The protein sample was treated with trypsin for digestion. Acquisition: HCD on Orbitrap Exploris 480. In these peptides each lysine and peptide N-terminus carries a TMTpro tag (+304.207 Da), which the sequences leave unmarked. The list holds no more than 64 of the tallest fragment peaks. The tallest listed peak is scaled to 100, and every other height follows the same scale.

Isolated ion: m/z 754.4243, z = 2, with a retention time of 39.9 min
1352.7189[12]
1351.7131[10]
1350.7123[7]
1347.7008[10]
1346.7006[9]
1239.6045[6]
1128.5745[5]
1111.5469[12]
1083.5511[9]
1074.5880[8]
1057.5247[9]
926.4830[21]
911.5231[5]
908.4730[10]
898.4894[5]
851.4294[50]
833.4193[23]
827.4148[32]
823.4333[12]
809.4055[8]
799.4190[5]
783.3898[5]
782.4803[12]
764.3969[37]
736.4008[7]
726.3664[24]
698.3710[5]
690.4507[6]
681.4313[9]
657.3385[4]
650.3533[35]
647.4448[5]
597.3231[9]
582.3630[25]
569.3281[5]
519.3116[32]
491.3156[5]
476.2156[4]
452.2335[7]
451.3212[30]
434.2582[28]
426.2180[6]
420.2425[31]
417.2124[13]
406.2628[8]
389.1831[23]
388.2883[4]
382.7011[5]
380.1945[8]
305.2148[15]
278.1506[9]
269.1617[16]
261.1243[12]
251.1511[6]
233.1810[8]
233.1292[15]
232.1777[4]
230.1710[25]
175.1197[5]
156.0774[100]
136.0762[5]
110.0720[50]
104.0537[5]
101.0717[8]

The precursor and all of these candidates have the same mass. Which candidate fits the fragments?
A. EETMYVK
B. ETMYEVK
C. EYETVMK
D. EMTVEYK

Chosen: C (EYETVMK). Totals of matched b and y ions: 4 for A, 4 for B, 12 for C and 4 for D.

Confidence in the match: 0.99
Marked peaks: 451.3212: y1; 582.3630: y2; 681.4313: y3; 782.4803: y4; 911.5231: y5; 1074.5880: y6; 434.2582: b1; 597.3231: b2; 726.3664: b3; 827.4148: b4; 926.4830: b5; 1057.5247: b6; 809.4055: b4-H2O; 908.4730: b5-H2O; 406.2628: a1; 569.3281: a2; 698.3710: a3; 799.4190: a4; 898.4894: a5; 104.0537: Imm-M; 136.0762: Imm-Y; 305.2148: whole tag